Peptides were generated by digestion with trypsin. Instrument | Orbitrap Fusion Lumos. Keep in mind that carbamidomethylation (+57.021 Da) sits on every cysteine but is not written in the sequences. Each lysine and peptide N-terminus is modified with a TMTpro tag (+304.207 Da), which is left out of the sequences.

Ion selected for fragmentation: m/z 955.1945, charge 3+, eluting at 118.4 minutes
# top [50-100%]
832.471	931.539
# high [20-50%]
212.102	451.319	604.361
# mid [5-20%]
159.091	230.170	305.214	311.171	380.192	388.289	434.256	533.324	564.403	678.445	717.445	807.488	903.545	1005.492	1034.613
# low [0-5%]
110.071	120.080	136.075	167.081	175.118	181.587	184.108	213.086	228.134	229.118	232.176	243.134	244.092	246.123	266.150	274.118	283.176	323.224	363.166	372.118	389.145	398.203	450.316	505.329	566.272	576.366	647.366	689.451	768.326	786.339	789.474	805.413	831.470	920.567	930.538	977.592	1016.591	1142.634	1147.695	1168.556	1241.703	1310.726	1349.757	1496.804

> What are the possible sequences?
{"EVAIDVPNVSWSDIGGLENIK": 0.99}

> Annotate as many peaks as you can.
159.091 (imm W) | 184.108 (int PN-CO) | 212.102 (int PN) | 228.134 (int NI) | 229.118 (int ID) | 243.134 (int LE) | 244.092 (int EN) | 246.123 (int SW-CO) | 274.118 (int SW) | 305.214 (whole tag) | 311.171 (int VPN) | 389.145 (int WSD) | 398.203 (int PNVS) | 434.256 (b1) | 451.319 (y1) | 505.329 (a2) | 533.324 (b2) | 564.403 (y2) | 576.366 (a3) | 604.361 (b3) | 678.445 (y3) | 689.451 (a4) | 717.445 (b4) | 789.474 (y4-H2O) | 807.488 (y4) | 832.471 (b5) | 903.545 (y5-NH3) | 920.567 (y5) | 931.539 (b6) | 977.592 (y6) | 1034.613 (y7) | 1142.634 (b8) | 1147.695 (y8) | 1241.703 (b9) | 1310.726 (b10-H2O) | 1349.757 (y10) | 1496.804 (b11-H2O)

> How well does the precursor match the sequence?
Theoretical m/z = 955.1947, thus error = -0.3 ppm.

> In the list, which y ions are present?
y1, y2, y3, y4, y5, y6, y7, y8 and y10.

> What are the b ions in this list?
b1, b2, b3, b4, b5, b6, b8 and b9.